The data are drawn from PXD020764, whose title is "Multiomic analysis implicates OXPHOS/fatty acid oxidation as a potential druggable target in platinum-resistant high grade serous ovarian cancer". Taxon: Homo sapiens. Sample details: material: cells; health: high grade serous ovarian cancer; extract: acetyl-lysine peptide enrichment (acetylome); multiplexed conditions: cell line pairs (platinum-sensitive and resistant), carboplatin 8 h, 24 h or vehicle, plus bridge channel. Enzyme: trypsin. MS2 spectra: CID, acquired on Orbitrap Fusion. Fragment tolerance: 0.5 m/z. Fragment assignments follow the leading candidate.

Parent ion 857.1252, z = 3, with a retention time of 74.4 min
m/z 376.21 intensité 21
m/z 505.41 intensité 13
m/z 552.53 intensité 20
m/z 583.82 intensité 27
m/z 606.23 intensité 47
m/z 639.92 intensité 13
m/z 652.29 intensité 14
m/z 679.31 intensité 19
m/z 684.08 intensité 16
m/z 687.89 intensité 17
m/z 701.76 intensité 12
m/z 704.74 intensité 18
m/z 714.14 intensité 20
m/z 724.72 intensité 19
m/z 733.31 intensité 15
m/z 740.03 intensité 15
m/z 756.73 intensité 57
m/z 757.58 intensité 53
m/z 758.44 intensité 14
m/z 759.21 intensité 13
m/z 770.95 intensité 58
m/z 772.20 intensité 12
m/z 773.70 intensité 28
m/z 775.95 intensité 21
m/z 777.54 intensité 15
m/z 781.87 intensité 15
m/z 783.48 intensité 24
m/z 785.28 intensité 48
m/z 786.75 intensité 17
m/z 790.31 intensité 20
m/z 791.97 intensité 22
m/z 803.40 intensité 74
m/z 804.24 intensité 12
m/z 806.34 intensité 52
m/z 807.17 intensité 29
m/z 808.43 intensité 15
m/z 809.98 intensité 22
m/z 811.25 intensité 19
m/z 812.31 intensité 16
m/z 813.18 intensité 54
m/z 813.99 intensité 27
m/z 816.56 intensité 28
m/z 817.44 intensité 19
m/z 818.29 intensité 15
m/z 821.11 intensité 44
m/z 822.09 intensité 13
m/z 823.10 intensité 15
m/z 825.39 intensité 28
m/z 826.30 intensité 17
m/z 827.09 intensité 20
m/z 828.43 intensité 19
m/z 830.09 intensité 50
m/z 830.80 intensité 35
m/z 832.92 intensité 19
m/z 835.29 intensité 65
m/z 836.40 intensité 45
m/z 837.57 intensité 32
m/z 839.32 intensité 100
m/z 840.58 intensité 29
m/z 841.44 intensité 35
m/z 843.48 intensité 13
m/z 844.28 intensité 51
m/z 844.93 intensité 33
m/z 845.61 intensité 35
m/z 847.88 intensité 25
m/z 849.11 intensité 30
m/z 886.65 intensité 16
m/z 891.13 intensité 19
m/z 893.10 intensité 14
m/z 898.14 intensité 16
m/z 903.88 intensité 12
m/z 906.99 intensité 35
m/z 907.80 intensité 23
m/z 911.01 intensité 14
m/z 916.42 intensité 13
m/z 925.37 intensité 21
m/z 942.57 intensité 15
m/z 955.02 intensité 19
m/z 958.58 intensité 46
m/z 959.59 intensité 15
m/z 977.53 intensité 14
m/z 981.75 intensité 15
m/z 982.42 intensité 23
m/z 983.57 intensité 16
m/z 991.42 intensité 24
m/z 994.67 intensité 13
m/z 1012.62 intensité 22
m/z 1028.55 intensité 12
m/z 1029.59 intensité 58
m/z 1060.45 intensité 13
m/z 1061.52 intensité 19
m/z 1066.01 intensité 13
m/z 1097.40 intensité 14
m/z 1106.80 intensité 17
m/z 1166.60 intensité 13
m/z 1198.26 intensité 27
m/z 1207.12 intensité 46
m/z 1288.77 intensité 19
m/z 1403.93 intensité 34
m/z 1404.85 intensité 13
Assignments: [(376.21, "y1 +K[+229.1629]"), (844.28, "y5"), (958.58, "y6 +N"), (1029.59, "y7 +A"), (1166.60, "y8 +H"), (790.31, "y12^2"), (1106.80, "y17^2"), (505.41, "b2 +[+229.1629]-QF"), (606.23, "b3 +T"), (991.42, "b6 +PC[+57.0215]Q"), (1288.77, "b9 +LLA"), (1403.93, "b10 +D"), (770.95, "b11^2 +H"), (806.34, "b12^2 +A"), (906.99, "b14^2 +NS"), (1012.62, "b16^2 or y7-NH3"), (959.59, "y6 iso1"), (1404.85, "b10 iso1")]
Ranked matches: {"[+229.1629]-QFTPC[+57.0215]QLLADHANSPNK[+42.0106]K[+229.1629]": "99%"}
Formula: C107[13C]8H183N29[15N]2O33S; Explained intensity: 22%; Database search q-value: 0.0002; Taxon: Homo sapiens; Neutral mass: 2568.354 Da; Stretches of unproven order: P4-Q6, L7-A9, P15-K17